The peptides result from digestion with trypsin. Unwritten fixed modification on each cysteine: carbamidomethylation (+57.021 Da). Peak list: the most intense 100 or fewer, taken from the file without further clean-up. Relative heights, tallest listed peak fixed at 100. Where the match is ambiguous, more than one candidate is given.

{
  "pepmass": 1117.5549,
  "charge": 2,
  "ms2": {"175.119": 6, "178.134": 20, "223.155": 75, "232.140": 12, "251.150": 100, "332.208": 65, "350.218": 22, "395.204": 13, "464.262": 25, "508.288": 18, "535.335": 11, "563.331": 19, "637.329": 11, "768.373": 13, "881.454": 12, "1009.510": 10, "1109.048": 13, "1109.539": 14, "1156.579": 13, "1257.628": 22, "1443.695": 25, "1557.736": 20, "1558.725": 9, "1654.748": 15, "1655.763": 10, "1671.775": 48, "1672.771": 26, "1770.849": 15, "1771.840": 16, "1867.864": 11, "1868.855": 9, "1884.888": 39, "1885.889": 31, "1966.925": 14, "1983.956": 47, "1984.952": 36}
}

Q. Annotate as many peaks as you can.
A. 175.119 [y1] | 232.140 [y2] | 395.204 [y3] | 508.288 [y4] | 637.329 [y5] | 768.373 [y6] | 881.454 [y7] | 1009.510 [y8] | 1156.579 [y9] | 1257.628 [y10] | 1443.695 [y12] | 1557.736 [y13] | 1671.775 [y14] | 1770.849 [y15] | 1884.888 [y16] | 1983.956 [y17] | 251.150 [b2] | 350.218 [b3] | 464.262 [b4] | 563.331 [b5] | 1654.748 [y14-17] | 1867.864 [y16-17] | 1966.925 [y17-17] | 332.208 [b3-18] | 223.155 [a2] | 535.335 [a5] | 1109.048 [prec-17^2] | 1655.763 [y14-17 M+1] | 1672.771 [y14 M+1] | 1771.840 [y15 M+1] | 1868.855 [y16-17 M+1] | 1885.889 [y16 M+1] | 1984.952 [y17 M+1]

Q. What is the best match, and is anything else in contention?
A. HLVNVNNGETFQLMELYGR
Match probability: 99%

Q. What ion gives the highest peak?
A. Peak at m/z 251.150, assigned b2: the first 2 residues (HL), charge 1+.

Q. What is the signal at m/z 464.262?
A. m/z 464.262 corresponds to b4, i.e. the first 4 residues (HLVN), charge 1+.

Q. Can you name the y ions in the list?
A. y1, y2, y3, y4, y5, y6, y7, y8, y9, y10, y12, y13, y14, y15, y16 and y17.